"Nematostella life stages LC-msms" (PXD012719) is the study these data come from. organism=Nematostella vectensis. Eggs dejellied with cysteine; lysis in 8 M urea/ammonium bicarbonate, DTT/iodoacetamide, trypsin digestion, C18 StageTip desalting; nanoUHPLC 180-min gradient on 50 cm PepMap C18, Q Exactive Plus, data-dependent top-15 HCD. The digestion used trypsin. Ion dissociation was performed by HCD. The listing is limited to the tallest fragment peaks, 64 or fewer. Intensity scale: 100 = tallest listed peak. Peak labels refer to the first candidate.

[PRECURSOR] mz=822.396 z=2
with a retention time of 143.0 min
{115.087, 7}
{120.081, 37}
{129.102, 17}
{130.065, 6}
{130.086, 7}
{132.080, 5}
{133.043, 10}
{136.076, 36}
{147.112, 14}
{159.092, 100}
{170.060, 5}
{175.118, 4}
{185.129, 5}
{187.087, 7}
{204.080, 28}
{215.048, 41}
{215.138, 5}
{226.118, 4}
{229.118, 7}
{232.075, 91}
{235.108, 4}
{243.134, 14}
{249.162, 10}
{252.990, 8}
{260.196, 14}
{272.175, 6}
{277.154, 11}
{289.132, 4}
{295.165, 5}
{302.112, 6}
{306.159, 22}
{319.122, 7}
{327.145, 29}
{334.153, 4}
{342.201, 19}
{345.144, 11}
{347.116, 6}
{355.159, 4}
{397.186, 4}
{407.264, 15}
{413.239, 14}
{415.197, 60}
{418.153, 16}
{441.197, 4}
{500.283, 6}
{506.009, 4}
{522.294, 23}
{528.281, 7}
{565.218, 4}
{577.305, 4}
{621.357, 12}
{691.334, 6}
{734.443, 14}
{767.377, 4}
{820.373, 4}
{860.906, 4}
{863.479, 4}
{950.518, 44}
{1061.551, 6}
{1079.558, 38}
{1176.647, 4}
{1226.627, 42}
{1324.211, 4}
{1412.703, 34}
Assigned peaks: 120.081 Imm-F; 129.102 y1-H2O; 130.086 y1-NH3; 133.043 Imm-C(cam); 147.112 y1; 159.092 Imm-W; 204.080 a2; 215.138 int. EL-CO; 232.075 b2; 243.134 int. EL; 260.196 y2; 306.159 int. WF-CO; 319.122 int. C[Carbamidomethyl]W-CO; 334.153 int. WF; 342.201 int. ELV; 347.116 int. C[Carbamidomethyl]W; 407.264 y3; 418.153 b3; 522.294 y4; 565.218 b4; 621.357 y5; 734.443 y6; 863.479 y7; 950.518 y8; 1061.551 y9-H2O; 1079.558 y9; 1226.627 y10; 1412.703 y11
Sequence: AC[Carbamidomethyl]WFESELVDFLK
Match confidence: 0.99
Molecular formula: C77H110N16O22S; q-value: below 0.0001; Protein: Dynamin-type G domain-containing protein (NEMVEDRAFT_v1g101013, A7S1L1); Species: Nematostella vectensis; Observed mass: 1642.777 Da; Residues the ladder does not order: A1-C2